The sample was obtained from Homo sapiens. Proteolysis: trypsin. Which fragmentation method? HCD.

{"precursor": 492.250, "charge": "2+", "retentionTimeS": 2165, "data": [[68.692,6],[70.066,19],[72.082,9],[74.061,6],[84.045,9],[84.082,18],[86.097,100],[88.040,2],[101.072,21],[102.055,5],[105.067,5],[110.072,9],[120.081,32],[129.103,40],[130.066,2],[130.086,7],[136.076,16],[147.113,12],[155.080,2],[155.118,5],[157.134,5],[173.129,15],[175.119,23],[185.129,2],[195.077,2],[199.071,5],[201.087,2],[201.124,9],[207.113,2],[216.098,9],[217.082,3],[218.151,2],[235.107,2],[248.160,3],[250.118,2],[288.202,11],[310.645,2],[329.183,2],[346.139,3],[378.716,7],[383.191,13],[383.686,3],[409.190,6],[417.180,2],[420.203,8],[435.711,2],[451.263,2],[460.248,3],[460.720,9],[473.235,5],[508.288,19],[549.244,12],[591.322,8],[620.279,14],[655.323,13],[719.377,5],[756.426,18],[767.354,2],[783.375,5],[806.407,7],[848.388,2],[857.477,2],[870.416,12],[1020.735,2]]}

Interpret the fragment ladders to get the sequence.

Converting the precursor at m/z 492.250 (2+) to neutral mass gives 982.485 Da.

y series, read from the C-terminus, beginning at water plus a proton (19.018):
y1 175.119: +156.101 = R
y2 288.202: +113.083 = L/I
y3 451.263: +163.061 = Y
y4 508.288: +57.025 = G
y5 655.323: +147.035 = M(+15.99)
y6 783.375: +128.052 = Q
y7 870.416: +87.041 = S
Gap between the last y ion and the whole peptide (MH+): 113.08 = L/I

b series, N-terminal residue first, counted from a proton (1.007):
b2 201.124: +200.117 = tentatively L/I + S, or T + V, order unknown
b3 329.183: +128.059 = Q

Record: peptide LSQM[Oxidation]GYLR, matched; mass 982.491 Da, calculated. These steps cannot tell L from I.

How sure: 90%
Fragment matches: Q-NH3 immonium 84.045; L/I immonium 86.097; Q immonium 101.072; Y immonium 136.076; a_2 173.129; y_1 175.119; b_2 201.124; y_2 288.202; b_3 329.183; y_7^2 435.711; y_3 451.263; y_4 508.288; y_5-CH4SO 591.322; y_5 655.323; y_6 783.375; y_7 870.416